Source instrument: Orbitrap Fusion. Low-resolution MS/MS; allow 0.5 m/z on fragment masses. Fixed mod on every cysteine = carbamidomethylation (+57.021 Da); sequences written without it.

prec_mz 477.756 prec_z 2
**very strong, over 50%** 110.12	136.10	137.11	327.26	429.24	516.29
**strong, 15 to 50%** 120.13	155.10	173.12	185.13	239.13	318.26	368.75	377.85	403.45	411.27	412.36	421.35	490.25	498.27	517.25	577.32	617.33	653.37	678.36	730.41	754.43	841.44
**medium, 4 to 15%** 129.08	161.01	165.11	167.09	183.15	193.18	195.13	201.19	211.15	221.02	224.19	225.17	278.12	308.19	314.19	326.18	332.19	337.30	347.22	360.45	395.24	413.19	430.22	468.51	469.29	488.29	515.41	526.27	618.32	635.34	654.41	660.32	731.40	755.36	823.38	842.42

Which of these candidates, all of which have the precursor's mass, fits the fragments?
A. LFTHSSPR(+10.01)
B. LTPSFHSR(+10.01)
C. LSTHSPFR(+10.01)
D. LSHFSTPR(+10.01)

Candidate C. Matched b and y ions by option: 6 for A, 3 for B, 12 for C and 8 for D.

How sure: 99%
Fragment annotation:
| m/z | ion |
|---|---|
| 110.12 | imm. H |
| 120.13 | imm. F |
| 167.09 | y(1)-H2O |
| 173.12 | a(2) |
| 183.15 | b(2)-H2O |
| 185.13 | y(1) |
| 201.19 | b(2) |
| 314.19 | y(2)-H2O |
| 327.26 | y(5)^2 |
| 332.19 | y(2) |
| 377.85 | y(6)^2 |
| 411.27 | y(3)-H2O or a(4) |
| 421.35 | y(7)^2 or b(4)-H2O |
| 429.24 | y(3) |
| 430.22 | y(3)+i |
| 498.27 | y(4)-H2O or a(5) |
| 516.29 | y(4) |
| 517.25 | y(4)+i |
| 526.27 | b(5) |
| 635.34 | y(5)-H2O |
| 653.37 | y(5) |
| 654.41 | y(5)+i |
| 754.43 | y(6) |
| 755.36 | y(6)+i |
| 823.38 | y(7)-H2O |
| 841.44 | y(7) |
| 842.42 | y(7)+i |